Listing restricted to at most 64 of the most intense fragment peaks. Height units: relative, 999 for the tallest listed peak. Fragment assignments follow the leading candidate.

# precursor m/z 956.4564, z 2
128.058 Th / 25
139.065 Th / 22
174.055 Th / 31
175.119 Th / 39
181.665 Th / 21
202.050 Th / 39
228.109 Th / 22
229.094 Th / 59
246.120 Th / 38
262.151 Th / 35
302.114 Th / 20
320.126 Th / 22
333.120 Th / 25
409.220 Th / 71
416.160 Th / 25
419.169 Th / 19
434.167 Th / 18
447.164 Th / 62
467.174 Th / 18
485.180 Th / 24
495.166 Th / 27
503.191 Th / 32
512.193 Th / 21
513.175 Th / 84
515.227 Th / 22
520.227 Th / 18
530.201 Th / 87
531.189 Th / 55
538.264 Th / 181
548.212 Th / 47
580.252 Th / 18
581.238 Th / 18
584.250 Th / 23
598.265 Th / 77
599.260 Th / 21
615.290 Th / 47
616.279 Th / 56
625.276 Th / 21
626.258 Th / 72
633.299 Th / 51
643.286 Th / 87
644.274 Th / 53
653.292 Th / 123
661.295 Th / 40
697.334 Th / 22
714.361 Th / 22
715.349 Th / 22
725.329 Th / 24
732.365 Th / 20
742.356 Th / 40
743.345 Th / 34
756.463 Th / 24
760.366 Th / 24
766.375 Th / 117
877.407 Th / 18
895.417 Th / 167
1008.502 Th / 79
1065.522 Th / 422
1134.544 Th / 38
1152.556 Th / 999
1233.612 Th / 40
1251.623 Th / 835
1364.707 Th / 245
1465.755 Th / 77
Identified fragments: y1 +R 175.119, y2 +S 262.151, y3 +F 409.220, y4 +E 538.264, y5 +D 653.292, y6 +I 766.375, y7 +E 895.417, y8 +L 1008.502, y9 +G 1065.522, y10 +S 1152.556, y11 +V 1251.623, y12 +I 1364.707, y13 +T 1465.755, b3 +GGN 229.094, b4 +W[+31.9898] 447.164, b5 +T 548.212, b6 +I 661.295, b7 +V 760.366, y7-H2O 877.407, y10-H2O 1134.544, y11-H2O 1233.612, b5-H2O 530.201, b5-NH3 531.189, b6-H2O 643.286, b6-NH3 644.274, b7-H2O 742.356, a4 419.169, a6 633.299, a7 732.365, internal W[+31.9898]T-H2O 302.114, internal W[+31.9898]T 320.126, internal NW[+31.9898] 333.120, internal NW[+31.9898]T-H2O 416.160, internal NW[+31.9898]T 434.167
Top candidate: GGNW[+31.9898]TIVSGLEIDEFSR, fairly confident
Modified residues: dioxidation on W4; Calculated monoisotopic mass: 1910.9010 Da; Precursor mass error: -1.4 ppm; Share of listed intensity explained: 82%; Cleavages seen: 14 of 16; Observed mass: 1910.898 Da

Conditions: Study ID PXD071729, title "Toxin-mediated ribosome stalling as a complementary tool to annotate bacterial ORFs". Organism: Mycobacterium tuberculosis H37Rv. Protease for the digest: trypsin. MS instrument: Orbitrap Eclipse.